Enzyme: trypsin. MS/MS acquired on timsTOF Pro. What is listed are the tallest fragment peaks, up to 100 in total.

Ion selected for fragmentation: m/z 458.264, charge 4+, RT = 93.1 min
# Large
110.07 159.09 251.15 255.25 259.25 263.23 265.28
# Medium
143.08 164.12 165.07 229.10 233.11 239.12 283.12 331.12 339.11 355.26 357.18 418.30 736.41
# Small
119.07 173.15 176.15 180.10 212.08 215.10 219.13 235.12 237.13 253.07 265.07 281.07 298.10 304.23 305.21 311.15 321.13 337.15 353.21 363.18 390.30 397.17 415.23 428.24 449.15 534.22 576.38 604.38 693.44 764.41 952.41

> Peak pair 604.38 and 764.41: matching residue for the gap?
With a residue mass of 160.03, cysteine (C) with carbamidomethylation matches the gap of 160.03.

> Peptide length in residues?
The peptide is 9 residues long.

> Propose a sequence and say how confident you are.
(+304.21)-LWC(+57.02)HVHLEK(+304.21)
Chance of being right: 90%

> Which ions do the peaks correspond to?
110.07,imm(H)
159.09,imm(W)
305.21,whole tag
390.30,a1
418.30,b1
534.22,int C(+57.02)HVH
576.38,a2
604.38,b2
693.44,y3
736.41,a3
764.41,b3

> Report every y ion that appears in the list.
y3.